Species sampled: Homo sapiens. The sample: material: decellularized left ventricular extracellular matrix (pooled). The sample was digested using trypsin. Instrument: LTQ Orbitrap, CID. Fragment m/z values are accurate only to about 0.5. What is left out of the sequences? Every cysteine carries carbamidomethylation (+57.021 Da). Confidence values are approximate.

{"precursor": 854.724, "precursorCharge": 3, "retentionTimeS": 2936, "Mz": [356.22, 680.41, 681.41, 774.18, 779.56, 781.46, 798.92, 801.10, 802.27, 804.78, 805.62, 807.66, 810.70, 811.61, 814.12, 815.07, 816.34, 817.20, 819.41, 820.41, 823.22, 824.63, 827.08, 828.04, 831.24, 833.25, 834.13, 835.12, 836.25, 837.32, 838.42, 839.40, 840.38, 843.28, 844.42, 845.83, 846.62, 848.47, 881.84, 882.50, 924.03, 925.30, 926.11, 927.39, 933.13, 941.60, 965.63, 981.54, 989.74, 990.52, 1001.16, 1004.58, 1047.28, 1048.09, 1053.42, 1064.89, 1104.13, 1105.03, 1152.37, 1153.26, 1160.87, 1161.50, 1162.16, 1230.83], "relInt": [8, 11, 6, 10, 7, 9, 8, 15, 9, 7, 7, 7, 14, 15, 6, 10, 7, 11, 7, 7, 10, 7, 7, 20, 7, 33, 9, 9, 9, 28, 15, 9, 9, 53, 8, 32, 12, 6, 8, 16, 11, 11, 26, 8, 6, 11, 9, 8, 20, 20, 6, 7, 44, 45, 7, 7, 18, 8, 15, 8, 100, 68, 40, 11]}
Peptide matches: {"IQNLDQSCQ[+0.9840]GTYICQAHGPWGK": "40%", "IQNLDQSCQGTYICQ[+0.9840]AHGPWGK": "35%", "IQNLDQSCQGTYICQAHGPWGK picked at isotope +1": "5%", "none of these": "20%"}
Peak labels for the first candidate: b(3) 356.22, b(7)-H2O 781.46, y(21)^3 817.20, b(14)-H2O^2 833.25, y(15)^2 882.50, y(16)^2 926.11, b(16)^2 941.60, y(17)^2 989.74, y(18)^2 1047.28, y(19)^2 1104.13, y(20)^2 1160.87